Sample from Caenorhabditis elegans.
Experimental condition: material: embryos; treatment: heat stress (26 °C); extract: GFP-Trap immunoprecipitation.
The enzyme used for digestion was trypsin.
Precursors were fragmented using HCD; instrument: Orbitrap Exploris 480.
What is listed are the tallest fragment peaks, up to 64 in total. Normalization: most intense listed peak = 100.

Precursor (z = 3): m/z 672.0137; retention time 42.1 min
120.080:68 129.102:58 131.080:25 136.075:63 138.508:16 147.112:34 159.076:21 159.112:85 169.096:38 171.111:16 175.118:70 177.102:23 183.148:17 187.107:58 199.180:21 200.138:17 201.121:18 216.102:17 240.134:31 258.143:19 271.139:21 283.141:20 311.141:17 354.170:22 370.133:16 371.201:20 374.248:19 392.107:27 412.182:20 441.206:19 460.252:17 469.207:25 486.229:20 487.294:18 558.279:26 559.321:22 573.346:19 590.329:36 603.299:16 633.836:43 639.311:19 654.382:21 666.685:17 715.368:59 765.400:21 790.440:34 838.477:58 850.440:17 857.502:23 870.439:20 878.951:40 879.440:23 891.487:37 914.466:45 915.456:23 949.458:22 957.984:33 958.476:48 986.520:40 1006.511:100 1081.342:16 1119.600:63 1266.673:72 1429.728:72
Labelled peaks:
175.118 y1 +R
374.248 y3 +AK
590.329 y5 +SE
790.440 y7 +SL
891.487 y8 +T
1006.511 y9 +D
1119.600 y10 +I
1266.673 y11 +F
633.836 y11++
1429.728 y12 +Y
715.368 y12++
850.440 y15++ +GNV
878.951 y16++ +G
914.466 y17++ +A
957.984 y18++ +S
187.107 b2 +VS
258.143 b3 +A
486.229 b6 +GGN
870.439 y16-NH3++
949.458 y18-NH3++
169.096 b2-H2O
240.134 b3-H2O
354.170 b5-H2O
469.207 b6-NH3
159.112 a2
131.080 internal SA-CO
159.076 internal SA
200.138 internal AK
201.121 internal SL
271.139 internal GNV
283.141 internal YF-CO
311.141 internal YF
120.080 Imm-F
136.075 Imm-Y
Sequences that fit:
1. VSAGGNVYFIDTSLSEAKR (99%)
Mods: none
Calculated mass: 2013.0167 Da
Mass error: +1.3 ppm
Intensity explained: 65%
Bonds covered: 14 of 18
Source protein: Eukaryotic translation initiation factor 3 subunit B (eif-3.B, Q9XWI6)
Protein positions: 533-551
Organism: Caenorhabditis elegans
Observed mass: 2013.019 Da
Residues whose order the peaks leave open: G5-N6, S13-L14, S15-E16, A17-K18